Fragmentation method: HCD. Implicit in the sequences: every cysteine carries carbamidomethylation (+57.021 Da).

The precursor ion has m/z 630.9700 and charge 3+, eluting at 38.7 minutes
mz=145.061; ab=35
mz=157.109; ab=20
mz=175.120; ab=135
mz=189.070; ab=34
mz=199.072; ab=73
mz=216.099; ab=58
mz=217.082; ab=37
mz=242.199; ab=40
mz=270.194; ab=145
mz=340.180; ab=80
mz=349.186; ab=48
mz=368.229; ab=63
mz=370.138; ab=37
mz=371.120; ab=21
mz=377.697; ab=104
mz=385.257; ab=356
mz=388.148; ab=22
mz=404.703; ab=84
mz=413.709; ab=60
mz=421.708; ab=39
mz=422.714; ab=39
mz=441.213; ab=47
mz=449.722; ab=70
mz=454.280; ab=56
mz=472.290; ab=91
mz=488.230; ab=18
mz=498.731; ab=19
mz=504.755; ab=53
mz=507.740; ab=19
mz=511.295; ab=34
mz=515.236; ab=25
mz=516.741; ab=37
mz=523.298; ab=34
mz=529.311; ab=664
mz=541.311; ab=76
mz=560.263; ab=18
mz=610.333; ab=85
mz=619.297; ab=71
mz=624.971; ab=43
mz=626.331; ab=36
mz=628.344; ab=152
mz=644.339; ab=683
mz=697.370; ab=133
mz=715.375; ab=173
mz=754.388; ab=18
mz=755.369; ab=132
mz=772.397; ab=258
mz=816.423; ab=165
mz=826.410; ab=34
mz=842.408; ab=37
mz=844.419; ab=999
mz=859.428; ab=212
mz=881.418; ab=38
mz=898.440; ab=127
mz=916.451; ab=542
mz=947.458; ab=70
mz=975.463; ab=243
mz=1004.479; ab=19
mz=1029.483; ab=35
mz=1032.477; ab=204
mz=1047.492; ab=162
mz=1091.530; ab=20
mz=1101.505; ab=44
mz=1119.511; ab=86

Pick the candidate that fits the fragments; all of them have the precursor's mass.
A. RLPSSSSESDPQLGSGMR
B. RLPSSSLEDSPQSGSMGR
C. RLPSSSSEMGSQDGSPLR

C
Count of matched b and y ions: 9 for A, 5 for B and 22 for C.

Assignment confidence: 0.90
Explained peaks:
- internal-GS, 145.061
- y1-H2O, 157.109
- y1, 175.120
- internal-MG, 189.070
- internal-SE-H2O, 199.072
- internal-SQ, 216.099
- internal-SE, 217.082
- a2, 242.199
- b2, 270.194
- b7-H2O 2+, 349.186
- y3-NH3, 368.229
- y7-H2O 2+, 377.697
- y3, 385.257
- internal-GSQD, 388.148
- b8-H2O 2+, 413.709
- y8-NH3 2+, 421.708
- b8 2+, 422.714
- y9-H2O 2+, 449.722
- b4, 454.280
- y4, 472.290
- b9 2+, 488.230
- b10-H2O 2+, 507.740
- y5-H2O, 511.295
- b10 2+, 516.741
- b5-H2O, 523.298
- y5, 529.311
- b5, 541.311
- b11 2+, 560.263
- b6-H2O, 610.333
- parent-H2O 3+, 624.971
- y6-H2O, 626.331
- b6, 628.344
- y6, 644.339
- b7-H2O, 697.370
- b7, 715.375
- y7-H2O, 754.388
- y7-NH3, 755.369
- y7, 772.397
- a8, 816.423
- b8-H2O, 826.410
- y8-NH3, 842.408
- b8, 844.419
- y8, 859.428
- y9-H2O, 898.440
- y9, 916.451
- b9, 975.463
- y10-H2O, 1029.483
- b10, 1032.477
- y10, 1047.492
- b11-H2O, 1101.505
- b11, 1119.511